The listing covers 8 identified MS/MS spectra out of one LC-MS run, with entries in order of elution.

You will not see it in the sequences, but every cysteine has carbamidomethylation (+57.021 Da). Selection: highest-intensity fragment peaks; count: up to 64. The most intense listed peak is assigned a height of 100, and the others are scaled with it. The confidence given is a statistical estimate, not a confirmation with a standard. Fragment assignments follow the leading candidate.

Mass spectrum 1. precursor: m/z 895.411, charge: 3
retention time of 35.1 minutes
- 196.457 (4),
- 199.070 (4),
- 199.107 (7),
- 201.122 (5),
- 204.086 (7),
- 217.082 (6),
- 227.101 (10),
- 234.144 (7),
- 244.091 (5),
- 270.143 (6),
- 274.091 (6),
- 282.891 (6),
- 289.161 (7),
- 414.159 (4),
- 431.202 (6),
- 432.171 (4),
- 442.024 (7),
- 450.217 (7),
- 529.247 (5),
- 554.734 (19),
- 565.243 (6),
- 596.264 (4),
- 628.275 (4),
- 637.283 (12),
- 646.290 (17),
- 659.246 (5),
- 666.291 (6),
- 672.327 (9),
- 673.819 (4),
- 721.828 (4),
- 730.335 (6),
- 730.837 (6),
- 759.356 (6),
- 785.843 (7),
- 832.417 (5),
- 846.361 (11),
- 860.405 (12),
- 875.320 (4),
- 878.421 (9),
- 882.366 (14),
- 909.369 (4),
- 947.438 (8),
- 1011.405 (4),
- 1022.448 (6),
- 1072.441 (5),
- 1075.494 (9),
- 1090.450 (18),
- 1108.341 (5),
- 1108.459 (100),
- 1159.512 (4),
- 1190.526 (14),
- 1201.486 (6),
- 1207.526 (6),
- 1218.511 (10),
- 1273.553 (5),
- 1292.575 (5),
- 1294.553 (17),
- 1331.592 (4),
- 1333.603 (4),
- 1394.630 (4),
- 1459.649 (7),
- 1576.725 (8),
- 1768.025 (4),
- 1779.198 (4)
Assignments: 234.144 = y2 +SK, 450.217 = y4 +SE, 565.243 = y5 +D, 666.291 = y6 +T, 882.366 = y8 +SE, 1011.405 = y9 +E, 1108.459 = y10 +P, 554.734 = y10 2+, 1207.526 = y11 +V, 1294.553 = y12 +S, 201.122 = b2 +VT, 672.327 = b6, 759.356 = b7 +S, 860.405 = b8 +T, 947.438 = b9 +S, 1075.494 = b10 +Q, 1190.526 = b11 +D, 646.290 = b12 2+ +T, 1576.725 = b15 +VSV, 1090.450 = y10-H2O, 529.247 = b10-H2O 2+, 1273.553 = b12-H2O, 637.283 = b12-H2O 2+, 1459.649 = b14-H2O, 730.335 = b14-H2O 2+, 832.417 = a8, 199.070 = int. ES-H2O, 199.107 = int. PE-CO, 217.082 = int. ES, 227.101 = int. PE, 244.091 = int. QD, 432.171 = int. TSQD, 659.246 = int. PESETD, 730.837 = b14-H2O 2+ iso1
Call: VTRADESTSQDTVSVPESETDSESK (highly likely)

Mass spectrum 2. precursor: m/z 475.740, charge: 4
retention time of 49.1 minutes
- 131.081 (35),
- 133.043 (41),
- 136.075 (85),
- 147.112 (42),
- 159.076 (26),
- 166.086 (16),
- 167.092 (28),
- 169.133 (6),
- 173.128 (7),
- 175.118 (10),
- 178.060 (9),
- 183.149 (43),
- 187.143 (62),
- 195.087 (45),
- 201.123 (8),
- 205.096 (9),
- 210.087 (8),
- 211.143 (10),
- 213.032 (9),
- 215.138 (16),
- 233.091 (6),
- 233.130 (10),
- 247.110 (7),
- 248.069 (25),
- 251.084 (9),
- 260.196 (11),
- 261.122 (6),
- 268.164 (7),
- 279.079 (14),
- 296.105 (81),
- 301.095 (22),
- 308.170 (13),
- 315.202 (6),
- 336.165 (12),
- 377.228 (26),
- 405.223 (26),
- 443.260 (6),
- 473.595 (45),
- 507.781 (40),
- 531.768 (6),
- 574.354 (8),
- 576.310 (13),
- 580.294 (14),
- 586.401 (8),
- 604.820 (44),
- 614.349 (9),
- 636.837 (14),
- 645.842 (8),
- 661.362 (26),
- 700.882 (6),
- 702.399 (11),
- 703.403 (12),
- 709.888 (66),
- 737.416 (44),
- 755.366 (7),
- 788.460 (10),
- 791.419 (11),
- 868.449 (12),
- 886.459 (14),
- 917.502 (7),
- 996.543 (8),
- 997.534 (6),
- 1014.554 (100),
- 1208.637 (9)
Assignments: 147.112 = y1 +K, 260.196 = y2 +I, 586.401 = y5 +RAV, 788.460 = y7 +SD, 917.502 = y8 +E, 1014.554 = y9 +P, 507.781 = y9 2+, 576.310 = y10 2+ +H, 1208.637 = y11 +G, 604.820 = y11 2+, 661.362 = y12 2+ +I, 709.888 = y13 2+ +P, 473.595 = y13 3+, 791.419 = y14 2+ +Y, 159.076 = b2 +AS, 996.543 = y9-H2O, 997.534 = y9-NH3, 700.882 = y13-H2O 2+, 301.095 = b3-H2O, 131.081 = a2, 167.092 = int. GH-CO, 183.149 = int. PI-CO, 195.087 = int. GH, 211.143 = int. PI, 248.069 = int. SC, 261.122 = int. YP, 268.164 = int. PIG, 308.170 = int. IGH, 405.223 = int. PIGH, 133.043 = immonium C(cam), 136.075 = immonium Y
Call: ASCYPIGHPESDRAVIK (almost certain)

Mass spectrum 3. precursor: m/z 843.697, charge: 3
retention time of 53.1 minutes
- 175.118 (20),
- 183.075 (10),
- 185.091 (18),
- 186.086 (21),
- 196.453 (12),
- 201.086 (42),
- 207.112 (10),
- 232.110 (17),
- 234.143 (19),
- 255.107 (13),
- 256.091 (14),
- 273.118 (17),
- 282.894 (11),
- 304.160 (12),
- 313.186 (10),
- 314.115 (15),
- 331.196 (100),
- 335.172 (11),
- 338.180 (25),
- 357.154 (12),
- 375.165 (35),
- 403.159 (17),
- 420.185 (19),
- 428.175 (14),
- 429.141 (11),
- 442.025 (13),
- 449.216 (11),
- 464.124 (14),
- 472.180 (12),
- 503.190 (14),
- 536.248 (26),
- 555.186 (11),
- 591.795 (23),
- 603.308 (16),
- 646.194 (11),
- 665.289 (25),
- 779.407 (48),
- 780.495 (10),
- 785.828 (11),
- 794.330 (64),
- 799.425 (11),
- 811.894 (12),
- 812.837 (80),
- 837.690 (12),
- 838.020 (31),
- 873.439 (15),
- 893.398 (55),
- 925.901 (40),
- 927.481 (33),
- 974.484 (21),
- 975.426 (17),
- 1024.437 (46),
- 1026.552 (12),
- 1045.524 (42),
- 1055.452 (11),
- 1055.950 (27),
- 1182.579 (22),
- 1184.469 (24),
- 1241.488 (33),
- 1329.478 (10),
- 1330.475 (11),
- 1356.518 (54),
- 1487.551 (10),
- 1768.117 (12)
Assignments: 234.143 = y2 +SK, 331.196 = y3 +P, 603.308 = y6 +SGQ, 873.439 = y9 +GNV, 974.484 = y10 +T, 1045.524 = y11 +A, 1182.579 = y12 +H, 591.795 = y12 2+, 925.901 = y17 2+, 975.426 = y18 2+ +V, 1055.452 = y19 2+ +C, 186.086 = b2 +QG, 273.118 = b3 +S, 420.185 = b4 +F, 313.186 = y3-H2O, 255.107 = b3-H2O, 256.091 = b3-NH3, 403.159 = b4-NH3, 1329.478 = b11-H2O, 1330.475 = b11-NH3, 837.690 = parent-H2O 3+, 838.020 = parent-NH3 3+, 1055.950 = y19 2+ iso1
Call: QGSFCVDCETYHATGNVSGQPSK (almost certain)

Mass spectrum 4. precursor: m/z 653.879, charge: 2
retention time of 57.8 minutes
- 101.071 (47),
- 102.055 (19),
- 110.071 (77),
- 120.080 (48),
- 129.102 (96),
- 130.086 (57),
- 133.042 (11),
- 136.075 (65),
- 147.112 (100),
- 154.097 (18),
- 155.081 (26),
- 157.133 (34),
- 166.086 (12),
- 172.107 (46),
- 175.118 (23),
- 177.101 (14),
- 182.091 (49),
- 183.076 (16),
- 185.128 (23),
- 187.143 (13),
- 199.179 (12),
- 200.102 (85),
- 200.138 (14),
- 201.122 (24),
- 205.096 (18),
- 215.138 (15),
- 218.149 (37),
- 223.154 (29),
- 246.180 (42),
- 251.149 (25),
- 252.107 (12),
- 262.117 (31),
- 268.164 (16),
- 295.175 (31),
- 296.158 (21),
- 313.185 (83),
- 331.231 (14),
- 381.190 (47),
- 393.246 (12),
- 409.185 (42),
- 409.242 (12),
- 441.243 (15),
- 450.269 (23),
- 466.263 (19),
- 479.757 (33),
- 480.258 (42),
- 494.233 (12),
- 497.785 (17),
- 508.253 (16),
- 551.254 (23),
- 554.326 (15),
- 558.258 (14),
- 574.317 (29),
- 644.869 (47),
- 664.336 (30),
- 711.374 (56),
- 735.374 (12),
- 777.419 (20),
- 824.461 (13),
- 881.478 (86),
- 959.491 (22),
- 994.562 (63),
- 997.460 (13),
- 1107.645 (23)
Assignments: 147.112 = y1 +K, 218.149 = y2 +A, 331.231 = y3 +I, 574.317 = y5 +NE, 711.374 = y6 +H, 824.461 = y7 +I, 881.478 = y8 +G, 441.243 = y8 2+, 994.562 = y9 +L, 497.785 = y9 2+, 1107.645 = y10 +I, 554.326 = y10 2+, 200.102 = b2 +QA, 313.185 = b3 +I, 129.102 = y1-H2O, 130.086 = y1-NH3, 200.138 = y2-H2O, 201.122 = y2-NH3, 182.091 = b2-H2O, 183.076 = b2-NH3, 295.175 = b3-H2O, 296.158 = b3-NH3, 409.242 = b4-NH3, 466.263 = b5-NH3, 959.491 = b9-NH3, 479.757 = b9-H2O 2+, 101.071 = a1, 172.107 = a2, 644.869 = parent-H2O 2+, 157.133 = int. AI-CO, 185.128 = int. AI, 223.154 = int. IH-CO, 251.149 = int. IH, 252.107 = int. HN, 494.233 = int. IHNE, 102.055 = immonium E, 110.071 = immonium H
Call: QAILGIHNEIAK (almost certain)

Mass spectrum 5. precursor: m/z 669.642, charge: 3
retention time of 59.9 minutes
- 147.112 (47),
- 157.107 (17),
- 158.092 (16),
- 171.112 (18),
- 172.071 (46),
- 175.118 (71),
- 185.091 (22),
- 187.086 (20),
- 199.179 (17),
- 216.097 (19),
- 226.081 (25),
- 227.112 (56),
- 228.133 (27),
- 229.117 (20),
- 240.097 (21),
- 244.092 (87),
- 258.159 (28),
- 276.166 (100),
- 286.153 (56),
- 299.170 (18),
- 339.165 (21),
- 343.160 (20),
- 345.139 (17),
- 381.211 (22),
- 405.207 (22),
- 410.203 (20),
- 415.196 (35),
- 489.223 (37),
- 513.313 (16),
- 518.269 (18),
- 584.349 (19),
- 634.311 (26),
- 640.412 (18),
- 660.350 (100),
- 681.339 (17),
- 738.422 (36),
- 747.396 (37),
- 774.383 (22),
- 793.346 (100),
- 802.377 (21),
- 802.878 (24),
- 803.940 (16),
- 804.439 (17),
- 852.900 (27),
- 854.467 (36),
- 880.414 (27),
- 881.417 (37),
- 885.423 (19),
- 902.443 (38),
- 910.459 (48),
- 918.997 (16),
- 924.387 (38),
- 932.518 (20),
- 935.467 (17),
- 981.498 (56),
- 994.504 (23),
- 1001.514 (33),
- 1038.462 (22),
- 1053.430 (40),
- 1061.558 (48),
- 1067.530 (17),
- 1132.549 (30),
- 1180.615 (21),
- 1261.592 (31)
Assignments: 147.112 = y1 +K, 381.211 = y3 +SF, 518.269 = y4 +H, 774.383 = y6 +QQ, 902.443 = y7 +Q, 1001.514 = y8 +V, 1132.549 = y9 +M, 1261.592 = y10 +E, 802.377 = y14 2+, 852.900 = y15 2+ +T, 172.071 = b3 +GGG, 885.423 = y7-NH3, 802.878 = y14 2+ iso1
Call: GGGMTGGEVEMVQQQHSFK (almost certain)

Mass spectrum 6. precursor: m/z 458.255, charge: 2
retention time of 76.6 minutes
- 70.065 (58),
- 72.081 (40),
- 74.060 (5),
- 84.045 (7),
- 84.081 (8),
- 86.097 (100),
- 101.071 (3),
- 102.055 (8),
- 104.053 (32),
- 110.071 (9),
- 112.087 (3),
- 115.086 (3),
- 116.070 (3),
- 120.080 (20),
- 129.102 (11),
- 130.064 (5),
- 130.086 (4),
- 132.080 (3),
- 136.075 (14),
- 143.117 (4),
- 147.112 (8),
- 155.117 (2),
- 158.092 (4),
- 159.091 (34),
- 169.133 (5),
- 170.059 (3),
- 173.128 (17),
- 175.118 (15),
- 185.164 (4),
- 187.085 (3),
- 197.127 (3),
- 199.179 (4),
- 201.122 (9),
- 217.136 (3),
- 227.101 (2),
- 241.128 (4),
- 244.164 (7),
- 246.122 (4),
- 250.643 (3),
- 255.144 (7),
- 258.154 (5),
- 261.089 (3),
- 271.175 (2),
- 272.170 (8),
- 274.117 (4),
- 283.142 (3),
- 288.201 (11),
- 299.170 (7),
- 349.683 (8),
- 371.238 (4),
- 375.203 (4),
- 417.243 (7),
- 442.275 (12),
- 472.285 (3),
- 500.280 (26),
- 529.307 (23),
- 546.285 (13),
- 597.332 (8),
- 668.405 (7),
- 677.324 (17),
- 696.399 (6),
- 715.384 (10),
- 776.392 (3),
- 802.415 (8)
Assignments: 175.118 = y1 +R, 272.170 = y2 +P, 442.275 = y4 +GI, 529.307 = y5 +S, 715.384 = y6 +W, 802.415 = y7 +S, 201.122 = b2 +LS, 158.092 = y1-NH3, 255.144 = y2-NH3, 349.683 = y6-NH3 2+, 173.128 = a2, 246.122 = int. SW-CO, 274.117 = int. SW, 70.065 = immonium P, 86.097 = immonium L/I, 112.087 = immonium R-NH3, 159.091 = immonium W
Call: LSWSGIPR (almost certain)

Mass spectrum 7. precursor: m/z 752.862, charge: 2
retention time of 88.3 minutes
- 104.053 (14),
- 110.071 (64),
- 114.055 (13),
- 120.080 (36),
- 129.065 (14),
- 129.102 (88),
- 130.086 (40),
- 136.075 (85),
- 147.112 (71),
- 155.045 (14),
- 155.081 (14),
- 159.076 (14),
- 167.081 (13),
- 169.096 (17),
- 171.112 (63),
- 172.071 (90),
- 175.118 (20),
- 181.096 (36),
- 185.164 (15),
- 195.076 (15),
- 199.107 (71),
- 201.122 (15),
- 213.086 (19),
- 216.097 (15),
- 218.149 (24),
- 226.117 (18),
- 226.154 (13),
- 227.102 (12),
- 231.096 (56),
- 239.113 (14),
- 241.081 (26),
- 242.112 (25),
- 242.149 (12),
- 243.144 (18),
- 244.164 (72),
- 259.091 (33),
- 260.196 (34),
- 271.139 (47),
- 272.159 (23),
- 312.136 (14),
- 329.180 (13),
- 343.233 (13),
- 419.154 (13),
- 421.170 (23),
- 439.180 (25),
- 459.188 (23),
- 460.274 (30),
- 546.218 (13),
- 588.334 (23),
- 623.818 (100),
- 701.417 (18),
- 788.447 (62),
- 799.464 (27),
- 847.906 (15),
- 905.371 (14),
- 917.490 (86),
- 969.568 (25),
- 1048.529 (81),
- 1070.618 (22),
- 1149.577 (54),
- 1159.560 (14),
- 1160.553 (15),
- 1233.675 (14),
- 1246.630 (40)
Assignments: 147.112 = y1 +K, 260.196 = y2 +I, 460.274 = y4 +AE, 588.334 = y5 +Q, 701.417 = y6 +L, 788.447 = y7 +S, 917.490 = y8 +E, 1048.529 = y9 +M, 1149.577 = y10 +T, 1246.630 = y11 +P, 623.818 = y11 2+, 259.091 = b2 +EE, 129.102 = y1-H2O, 130.086 = y1-NH3, 241.081 = b2-H2O, 439.180 = b4-H2O, 231.096 = a2, 329.180 = int. SLQ, 459.188 = int. EPTM, 546.218 = int. PTMES, 104.053 = immonium M
Call: EEPTMESLQAEIK (almost certain)
Probably mixed in: GNVYTGISQIQVPK, charge 2, m/z 752.41; its peaks: 172.071 = b2, 244.164 = y2, 271.139 = b3, 343.233 = y3, 799.464 = y7, 969.568 = y9, 1070.618 = y10, 1233.675 = y11

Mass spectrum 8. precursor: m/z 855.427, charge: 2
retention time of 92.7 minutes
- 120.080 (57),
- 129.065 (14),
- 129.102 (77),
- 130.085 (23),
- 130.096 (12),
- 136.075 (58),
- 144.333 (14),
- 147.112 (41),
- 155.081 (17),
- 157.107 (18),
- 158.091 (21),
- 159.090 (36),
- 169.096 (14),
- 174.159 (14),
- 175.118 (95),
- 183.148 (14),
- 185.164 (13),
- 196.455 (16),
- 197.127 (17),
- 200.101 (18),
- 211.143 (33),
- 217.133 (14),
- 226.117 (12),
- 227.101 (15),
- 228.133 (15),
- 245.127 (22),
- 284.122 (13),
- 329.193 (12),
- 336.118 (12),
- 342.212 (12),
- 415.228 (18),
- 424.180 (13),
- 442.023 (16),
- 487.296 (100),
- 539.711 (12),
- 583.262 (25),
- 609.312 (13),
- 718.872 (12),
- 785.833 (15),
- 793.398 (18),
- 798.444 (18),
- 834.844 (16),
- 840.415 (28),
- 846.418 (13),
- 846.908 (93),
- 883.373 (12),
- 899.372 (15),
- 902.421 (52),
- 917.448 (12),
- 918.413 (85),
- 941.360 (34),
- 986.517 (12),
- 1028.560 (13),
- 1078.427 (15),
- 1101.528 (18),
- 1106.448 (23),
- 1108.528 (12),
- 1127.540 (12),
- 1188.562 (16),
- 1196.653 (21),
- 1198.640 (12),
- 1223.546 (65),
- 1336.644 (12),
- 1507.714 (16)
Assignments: 175.118 = y1 +R, 487.296 = y4 +QAL, 917.448 = y8, 1101.528 = y10 +PS, 1188.562 = y11 +S, 609.312 = b5, 793.398 = b7 +PS, 1108.528 = b10 +PSM, 1223.546 = b11 +D, 157.107 = y1-H2O, 158.091 = y1-NH3, 342.212 = y3-NH3, 846.418 = parent-H2O 2+, 846.908 = parent-NH3 2+, 120.080 = immonium F
Call: RFAFSPSPSMDQALR (highly likely)

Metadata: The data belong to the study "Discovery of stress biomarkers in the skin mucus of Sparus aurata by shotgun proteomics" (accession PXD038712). This sample is of Sparus aurata origin. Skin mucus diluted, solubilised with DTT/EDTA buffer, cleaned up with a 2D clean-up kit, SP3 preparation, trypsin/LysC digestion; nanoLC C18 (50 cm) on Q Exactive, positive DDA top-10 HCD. The sample: material: skin mucus; treatment: hypoxia. Digested with trypsin. Instrument: Q Exactive.